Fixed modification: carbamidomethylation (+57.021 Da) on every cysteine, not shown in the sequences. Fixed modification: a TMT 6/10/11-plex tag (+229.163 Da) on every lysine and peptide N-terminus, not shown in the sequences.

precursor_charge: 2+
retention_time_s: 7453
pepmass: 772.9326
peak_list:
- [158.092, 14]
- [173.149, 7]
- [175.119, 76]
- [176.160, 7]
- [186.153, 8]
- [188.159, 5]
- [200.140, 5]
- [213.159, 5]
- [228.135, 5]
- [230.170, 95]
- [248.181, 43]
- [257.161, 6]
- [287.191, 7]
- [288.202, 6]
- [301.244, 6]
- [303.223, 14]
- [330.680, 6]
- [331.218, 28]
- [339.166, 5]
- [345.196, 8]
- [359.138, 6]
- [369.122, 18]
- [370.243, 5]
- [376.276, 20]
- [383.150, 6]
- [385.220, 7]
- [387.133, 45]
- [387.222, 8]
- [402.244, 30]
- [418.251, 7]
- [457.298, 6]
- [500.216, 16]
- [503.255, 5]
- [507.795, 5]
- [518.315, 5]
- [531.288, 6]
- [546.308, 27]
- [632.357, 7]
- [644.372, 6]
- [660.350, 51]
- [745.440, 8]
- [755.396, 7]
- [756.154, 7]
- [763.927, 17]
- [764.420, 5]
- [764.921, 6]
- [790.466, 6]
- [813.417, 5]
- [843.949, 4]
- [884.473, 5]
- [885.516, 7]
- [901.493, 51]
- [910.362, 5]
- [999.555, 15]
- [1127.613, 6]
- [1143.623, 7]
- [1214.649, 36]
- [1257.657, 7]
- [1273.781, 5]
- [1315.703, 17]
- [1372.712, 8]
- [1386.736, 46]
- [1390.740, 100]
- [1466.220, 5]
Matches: {"TSQNLQLENLR": 0.99}
Precursor error: -0.9 ppm | Explained intensity: 54% | Bond coverage: 9 of 10 | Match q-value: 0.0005 | Source protein: HLA class II histocompatibility antigen gamma chain (CD74, P04233)
Explained peaks: 158.09 [y1-NH3]; 175.12 [y1]; 200.14 [int NL-CO]; 228.14 [int NL]; 230.17 [intact tag]; 288.20 [y2]; 303.22 [a1]; 331.22 [b1]; 385.22 [y3-NH3]; 402.24 [y3]; 418.25 [b2]; 518.32 [a3]; 531.29 [y4]; 546.31 [b3]; 632.36 [a4]; 644.37 [y5]; 660.35 [b4]; 763.93 [prec-H2O^2]; 764.42 [prec-NH3^2]; 764.92 [prec-NH3^2 M+1]; 884.47 [b6-NH3]; 885.52 [y7]; 901.49 [b6]; 999.56 [y8]; 1127.61 [y9]; 1143.62 [b8]; 1214.65 [y10]; 1257.66 [b9]

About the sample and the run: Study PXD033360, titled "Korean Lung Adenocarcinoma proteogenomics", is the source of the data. Species: Homo sapiens. Experimental condition: material: lung tissue; clinical group: never-smoker lung adenocarcinoma without EGFR or ALK alteration; extract: tryptic peptides, high-pH reversed-phase fraction, global proteome; fraction: 10. Peptides were produced with trypsin as the protease. The instrument in this experiment was Q Exactive; ions were fragmented by HCD.